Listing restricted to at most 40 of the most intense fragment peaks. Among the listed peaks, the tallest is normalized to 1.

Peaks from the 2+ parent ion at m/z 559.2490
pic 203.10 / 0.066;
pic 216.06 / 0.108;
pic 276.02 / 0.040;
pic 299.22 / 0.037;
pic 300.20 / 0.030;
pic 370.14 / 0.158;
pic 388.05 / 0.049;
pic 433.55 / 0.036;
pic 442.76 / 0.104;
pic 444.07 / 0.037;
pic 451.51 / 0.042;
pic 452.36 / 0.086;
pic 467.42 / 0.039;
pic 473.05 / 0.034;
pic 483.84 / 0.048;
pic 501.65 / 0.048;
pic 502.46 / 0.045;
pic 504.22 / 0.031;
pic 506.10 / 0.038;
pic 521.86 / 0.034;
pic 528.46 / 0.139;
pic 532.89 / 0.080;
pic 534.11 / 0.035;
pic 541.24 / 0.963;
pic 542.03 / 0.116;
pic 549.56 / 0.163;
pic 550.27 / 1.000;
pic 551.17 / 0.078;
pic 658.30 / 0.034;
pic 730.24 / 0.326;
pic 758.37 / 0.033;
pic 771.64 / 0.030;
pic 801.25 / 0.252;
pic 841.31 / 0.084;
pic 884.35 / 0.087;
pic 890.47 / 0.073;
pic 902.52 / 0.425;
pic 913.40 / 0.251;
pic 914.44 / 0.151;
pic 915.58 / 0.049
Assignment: NTTAYDNYR
Certainty: 0.99
Molecular formula: C47H68N14O18
Theoretical neutral mass: 1116.4836 Da
Explained intensity: 46%
Bond coverage: 3 of 8
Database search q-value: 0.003
Measured neutral mass: 1116.483 Da
Residues the ladder does not order: N1-T2, Y5-R9
Ion assignments:
b2: 216.06
b3-H2O: 299.22
b4-H2O: 370.14
b4: 388.05
y7-H2O++: 442.76
parent-H2O++: 550.27
y5: 730.24
y6: 801.25
y7-H2O: 884.35
y7: 902.52

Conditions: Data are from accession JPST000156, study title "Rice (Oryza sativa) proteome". The sample was sourced from Oryza sativa. Sample details: material: undifferentiated cultured cells; extract: tryptic digest; fraction: SCX fraction 1. Digestion: trypsin. Note that the instrument was LTQ Orbitrap. Fragment tolerance: 0.5 m/z.